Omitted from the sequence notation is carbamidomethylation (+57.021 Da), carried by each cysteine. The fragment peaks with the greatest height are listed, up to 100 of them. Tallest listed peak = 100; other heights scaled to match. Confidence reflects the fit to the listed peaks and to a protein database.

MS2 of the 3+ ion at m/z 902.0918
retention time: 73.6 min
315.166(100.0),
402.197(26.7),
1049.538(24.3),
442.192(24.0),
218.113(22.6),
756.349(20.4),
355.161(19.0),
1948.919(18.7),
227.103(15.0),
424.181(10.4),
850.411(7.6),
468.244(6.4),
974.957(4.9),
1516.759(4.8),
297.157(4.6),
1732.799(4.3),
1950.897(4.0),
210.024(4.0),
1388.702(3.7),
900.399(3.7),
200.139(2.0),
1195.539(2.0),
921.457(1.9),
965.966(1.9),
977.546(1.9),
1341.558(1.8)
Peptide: AKPAPAQEQQPELQSESEPEQSPAQ
Posterior probability: 90%
Formula: C113H178N32O45
Theoretical neutral mass: 2703.2624 Da
Error: -3.3 ppm
Explained intensity: 88%
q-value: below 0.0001
Species: Pseudomonas putida
Neutral mass: 2703.254 Da
Fragment annotation: b2+ 200.139, y2+ 218.113, internal PE 227.103, y3-H2O+ 297.157, y3+ 315.166, internal QPE 355.161, y4+ 402.197, internal PEQS 442.192, internal QPEL 468.244, y7+ 756.349, b18-H2O++ 965.966, b18++ 974.957, b10+ 1049.538, b22++ 1195.539, b13+ 1388.702, b14+ 1516.759, b18+ 1948.919

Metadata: Sampled organism(s): Pseudomonas putida KT2440. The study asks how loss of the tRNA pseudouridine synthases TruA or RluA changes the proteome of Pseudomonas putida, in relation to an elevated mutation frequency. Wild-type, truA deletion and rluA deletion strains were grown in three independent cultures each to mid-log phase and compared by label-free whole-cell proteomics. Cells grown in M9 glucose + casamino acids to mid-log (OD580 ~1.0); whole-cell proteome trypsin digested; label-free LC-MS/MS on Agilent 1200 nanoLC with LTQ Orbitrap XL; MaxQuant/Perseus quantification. Experimental condition: strain: PaW85 (KT2440 isogenic); material: whole cells; genotype: rluA deletion; medium: M9 glucose + casamino acids; time: mid-log phase. Cleaved with trypsin. Measurements were performed with LTQ Orbitrap XL as the instrument.